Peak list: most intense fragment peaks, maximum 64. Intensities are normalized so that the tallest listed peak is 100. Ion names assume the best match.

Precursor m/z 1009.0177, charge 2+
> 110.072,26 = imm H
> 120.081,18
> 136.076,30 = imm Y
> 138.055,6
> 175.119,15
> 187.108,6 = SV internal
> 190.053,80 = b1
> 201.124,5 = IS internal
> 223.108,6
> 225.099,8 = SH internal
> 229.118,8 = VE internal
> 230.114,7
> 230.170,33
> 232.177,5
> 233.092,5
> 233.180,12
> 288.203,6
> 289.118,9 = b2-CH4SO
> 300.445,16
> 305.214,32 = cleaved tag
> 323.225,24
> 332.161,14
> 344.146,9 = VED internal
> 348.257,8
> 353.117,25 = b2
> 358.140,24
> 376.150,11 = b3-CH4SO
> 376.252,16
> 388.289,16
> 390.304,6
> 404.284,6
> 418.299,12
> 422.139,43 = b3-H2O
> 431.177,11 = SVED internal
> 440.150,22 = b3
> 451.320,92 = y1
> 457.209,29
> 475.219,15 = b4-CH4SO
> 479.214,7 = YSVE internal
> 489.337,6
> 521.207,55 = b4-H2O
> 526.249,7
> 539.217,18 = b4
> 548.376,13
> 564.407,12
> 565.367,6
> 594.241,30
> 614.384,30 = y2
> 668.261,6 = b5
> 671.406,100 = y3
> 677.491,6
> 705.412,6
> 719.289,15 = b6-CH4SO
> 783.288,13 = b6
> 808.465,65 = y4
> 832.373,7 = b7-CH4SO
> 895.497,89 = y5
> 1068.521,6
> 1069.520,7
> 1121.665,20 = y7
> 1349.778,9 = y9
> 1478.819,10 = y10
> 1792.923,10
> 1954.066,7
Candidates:
1. (+42.01)-M(+15.99)YSVEDLLISHGYK(+304.21): near certain
Elemental formula: C85[13C]7H142N18[15N]2O28S; Matched intensity: 69%; Residues whose order the peaks leave open: none

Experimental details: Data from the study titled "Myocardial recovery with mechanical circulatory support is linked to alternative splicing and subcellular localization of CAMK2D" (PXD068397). The sample was obtained from Homo sapiens. Proteolytic enzyme: trypsin. Instrument used: Q Exactive HF-X. The peak lists were processed by MaxQuant, which moves fragments of known charge to their 1+ m/z.